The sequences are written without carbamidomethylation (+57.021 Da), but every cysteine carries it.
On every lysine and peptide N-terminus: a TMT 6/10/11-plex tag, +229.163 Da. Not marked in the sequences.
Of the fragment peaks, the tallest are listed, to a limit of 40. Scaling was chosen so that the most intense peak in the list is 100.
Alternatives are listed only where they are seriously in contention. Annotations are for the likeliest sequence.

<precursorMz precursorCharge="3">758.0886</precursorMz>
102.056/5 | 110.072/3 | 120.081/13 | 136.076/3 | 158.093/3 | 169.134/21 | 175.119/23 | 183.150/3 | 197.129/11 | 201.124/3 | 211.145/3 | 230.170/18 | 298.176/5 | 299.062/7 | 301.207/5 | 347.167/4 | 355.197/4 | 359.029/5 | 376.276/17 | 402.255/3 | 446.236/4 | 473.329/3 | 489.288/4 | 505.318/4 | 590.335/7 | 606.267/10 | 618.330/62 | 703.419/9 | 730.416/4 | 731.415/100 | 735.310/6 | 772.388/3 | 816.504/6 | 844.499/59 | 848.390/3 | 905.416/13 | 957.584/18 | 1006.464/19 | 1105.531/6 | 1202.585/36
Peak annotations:
  175.12 y1+ +R
  347.17 y3+ +GD
  446.24 y4+ +V
  606.27 y5+ +C
  735.31 y6+ +E
  848.39 y7+ +L
  905.42 y8+ +G
  1006.46 y9+ +T
  1105.53 y10+ +V
  1202.59 y11+ +P
  301.21 b1+ +A
  402.26 b2+ +T
  489.29 b3+ +S
  618.33 b4+ +E
  731.42 b5+ +L
  844.50 b6+ +I
  957.58 b7+ +L
  158.09 y1-NH3+
  590.34 a4+
  703.42 a5+
  816.50 a6+
  169.13 internal PV-CO
  183.15 internal LP-CO
  197.13 internal PV
  201.12 internal VT
  211.15 internal LP
  298.18 internal PVT
  355.20 internal PVTG
  102.06 imm. E
  230.17 cleaved tag
Suggested sequence: ATSELILLPVTGLECVGDR
Certainty: confident, 99%
Matched intensity: 88% | Bond coverage: 17 of 18 | Protein: tRNA (34-2'-O)-methyltransferase regulator WDR6 (Wdr6, Q99ME2) | Organism: Mus musculus | Measured neutral mass: 2271.244 Da | Residues whose order the peaks leave open: G17-D18

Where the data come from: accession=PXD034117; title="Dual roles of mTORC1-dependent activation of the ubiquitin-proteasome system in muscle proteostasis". Biological source: Mus musculus. Experimental condition: material: skeletal muscle. Proteolysis was carried out with trypsin. Analysis was carried out on Q Exactive HF.